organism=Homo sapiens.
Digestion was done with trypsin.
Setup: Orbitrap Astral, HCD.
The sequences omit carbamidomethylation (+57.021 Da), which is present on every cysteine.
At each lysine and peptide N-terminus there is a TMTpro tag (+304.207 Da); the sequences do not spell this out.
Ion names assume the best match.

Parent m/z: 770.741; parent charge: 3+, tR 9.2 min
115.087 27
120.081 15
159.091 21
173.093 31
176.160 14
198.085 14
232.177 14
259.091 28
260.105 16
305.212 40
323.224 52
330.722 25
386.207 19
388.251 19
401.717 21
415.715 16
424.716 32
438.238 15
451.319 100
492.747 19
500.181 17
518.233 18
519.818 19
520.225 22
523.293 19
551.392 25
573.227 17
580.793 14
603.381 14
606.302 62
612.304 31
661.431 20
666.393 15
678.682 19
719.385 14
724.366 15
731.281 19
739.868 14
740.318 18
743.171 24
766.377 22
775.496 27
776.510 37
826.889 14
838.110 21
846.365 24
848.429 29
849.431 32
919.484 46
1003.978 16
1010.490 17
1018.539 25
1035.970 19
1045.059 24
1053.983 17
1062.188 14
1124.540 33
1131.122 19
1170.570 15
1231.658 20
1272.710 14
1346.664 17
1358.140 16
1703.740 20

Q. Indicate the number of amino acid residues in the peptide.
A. Length: 15 residues.

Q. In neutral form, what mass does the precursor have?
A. Computed: 2309.201 Da. Method: (m/z − 1.00728) × 3.

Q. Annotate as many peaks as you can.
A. 451.319 is y1+ +K, 775.496 is y4+ +PQV, 388.251 is y4++, 606.302 is b3+ +GEN(+0.98), 719.385 is b4+ +L, 848.429 is b5+ +E, 1018.539 is b7+ +AV, 305.212 is tag ion

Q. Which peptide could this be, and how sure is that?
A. GEN(+0.98)LEAVVCEEPQVK
Chance of being right: 95%